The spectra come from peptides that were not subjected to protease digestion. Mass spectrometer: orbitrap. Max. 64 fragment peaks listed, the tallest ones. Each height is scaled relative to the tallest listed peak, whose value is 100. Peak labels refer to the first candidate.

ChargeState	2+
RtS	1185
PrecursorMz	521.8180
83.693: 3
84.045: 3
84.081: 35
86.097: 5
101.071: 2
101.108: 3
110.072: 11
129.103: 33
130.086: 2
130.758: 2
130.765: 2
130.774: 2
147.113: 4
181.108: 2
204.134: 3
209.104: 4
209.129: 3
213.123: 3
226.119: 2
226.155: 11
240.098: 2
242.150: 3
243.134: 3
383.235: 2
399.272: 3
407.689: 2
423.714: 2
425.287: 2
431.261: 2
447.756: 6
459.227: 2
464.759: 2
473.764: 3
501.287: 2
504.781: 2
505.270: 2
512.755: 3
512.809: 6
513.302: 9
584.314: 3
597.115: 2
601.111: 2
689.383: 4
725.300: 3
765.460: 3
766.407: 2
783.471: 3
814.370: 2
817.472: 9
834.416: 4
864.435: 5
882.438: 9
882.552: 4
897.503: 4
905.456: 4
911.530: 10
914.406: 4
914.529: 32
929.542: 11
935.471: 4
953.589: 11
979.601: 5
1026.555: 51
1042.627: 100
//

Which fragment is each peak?
y6 at 689.38, y7 at 817.47, y8 at 914.53, b2 at 226.16, b4 at 425.29, b7 at 783.47, b8 at 911.53, y2-H2O at 242.15, y2-NH3 at 243.13, y8-NH3 at 897.50, b2-NH3 at 209.13, b7-H2O at 765.46, b7-H2O++ at 383.24, b8-NH3++ at 447.76, a1 at 101.11, parent-H2O++ at 512.81, parent-NH3++ at 513.30, parent at 1042.63, imm. E-H2O at 84.05, imm. K-NH3 at 84.08, imm. L/I at 86.10, imm. Q at 101.07

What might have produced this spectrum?
  KPKATKEQL	99%

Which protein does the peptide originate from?
Albumin (ALB, P02768), residues 560 to 568.

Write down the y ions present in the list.
y6, y7 and y8.